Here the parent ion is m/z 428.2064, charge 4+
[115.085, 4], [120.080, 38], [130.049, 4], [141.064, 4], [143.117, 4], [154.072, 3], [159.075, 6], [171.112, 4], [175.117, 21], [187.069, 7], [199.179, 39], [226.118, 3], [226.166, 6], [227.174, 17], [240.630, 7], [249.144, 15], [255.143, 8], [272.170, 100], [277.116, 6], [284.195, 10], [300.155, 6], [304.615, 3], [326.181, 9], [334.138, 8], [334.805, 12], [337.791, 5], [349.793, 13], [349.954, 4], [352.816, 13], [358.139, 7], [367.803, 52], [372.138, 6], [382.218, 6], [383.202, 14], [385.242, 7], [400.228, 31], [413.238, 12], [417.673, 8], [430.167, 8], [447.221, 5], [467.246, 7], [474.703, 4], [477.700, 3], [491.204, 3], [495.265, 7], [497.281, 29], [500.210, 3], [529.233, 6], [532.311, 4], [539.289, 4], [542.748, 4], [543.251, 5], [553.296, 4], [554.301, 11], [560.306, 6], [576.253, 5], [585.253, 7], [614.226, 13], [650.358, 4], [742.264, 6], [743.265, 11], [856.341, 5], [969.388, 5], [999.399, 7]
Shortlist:
  LLGEFELSGITPQPR, carrying an iron(III) ion in place of three protons (+52.911 Da) at an undetermined site (prob. 0.90)
Precursor neutral mass: 1708.796 Da
Identified fragments:
y1 175.117
y2 272.170
y3 400.228
y4 497.281
y4^2+ 249.144
b2 227.174
b3 284.195
b4 413.238
b5 560.306
b6 742.264
b9 999.399
y2-NH3 255.143
y3-H2O 382.218
y3-NH3 383.202
y4-NH3^2+ 240.630
a2 199.179
a4 385.242
a5 532.311
int. LG-CO 143.117
int. GE-CO 159.075
int. LG 171.112
int. GE 187.069
int. PQ 226.118
int. EF 277.116
int. LGE 300.155
int. GEF 334.138
int. LGEF 447.221
F immonium 120.080

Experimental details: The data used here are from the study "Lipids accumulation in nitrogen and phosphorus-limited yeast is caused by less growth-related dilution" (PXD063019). Organisms in this study: Yarrowia lipolytica and Rhodotorula toruloides. Sample conditions: strain: IFO0880; material: cells; method: label-free data-dependent acquisition, Orbitrap Fusion Lumos. The peptides result from digestion with trypsin. MS2 fragmentation method: HCD.